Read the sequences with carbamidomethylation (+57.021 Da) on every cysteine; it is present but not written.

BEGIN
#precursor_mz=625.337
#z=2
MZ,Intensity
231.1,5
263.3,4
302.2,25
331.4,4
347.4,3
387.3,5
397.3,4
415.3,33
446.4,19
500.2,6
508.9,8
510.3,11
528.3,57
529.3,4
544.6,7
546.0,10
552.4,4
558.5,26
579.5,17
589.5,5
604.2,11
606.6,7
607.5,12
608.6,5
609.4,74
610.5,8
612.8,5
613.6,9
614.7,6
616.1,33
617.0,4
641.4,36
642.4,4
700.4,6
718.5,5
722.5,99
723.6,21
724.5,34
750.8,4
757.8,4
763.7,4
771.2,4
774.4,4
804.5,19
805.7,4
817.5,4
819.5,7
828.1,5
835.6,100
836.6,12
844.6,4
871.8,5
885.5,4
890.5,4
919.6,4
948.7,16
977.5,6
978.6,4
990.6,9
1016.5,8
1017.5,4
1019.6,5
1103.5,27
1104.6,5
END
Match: DDALLLYDAIK (0.99)
Mods: none; Molecular formula: C57H92N12O19; Calculated mass: 1248.6602 Da; Matched intensity: 71%; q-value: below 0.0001; Residues whose order the peaks leave open: none
Fragment matches: 231.1: b2, 302.2: b3, 331.4: y3, 387.3: a4, 397.3: b4-H2O, 415.3: b4, 446.4: y4, 510.3: b5-H2O, 528.3: b5, 529.3: b5 iso1, 609.4: y5, 610.5: y5 iso1, 616.1: prec-H2O^2, 641.4: b6, 642.4: b6 iso1, 722.5: y6, 723.6: y6 iso1, 804.5: b7, 805.7: b7 iso1, 835.6: y7, 836.6: y7 iso1, 919.6: b8, 948.7: y8, 990.6: b9, 1019.6: y9, 1103.5: b10, 1104.6: b10 iso1

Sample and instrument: Taxonomy: Magallana gigas. Experimental condition: material: gill mitochondria; extract: phosphoprotein-enriched mitochondrial proteins. The digest was prepared with trypsin. Fragment masses are of low resolution, good to about 0.5 m/z.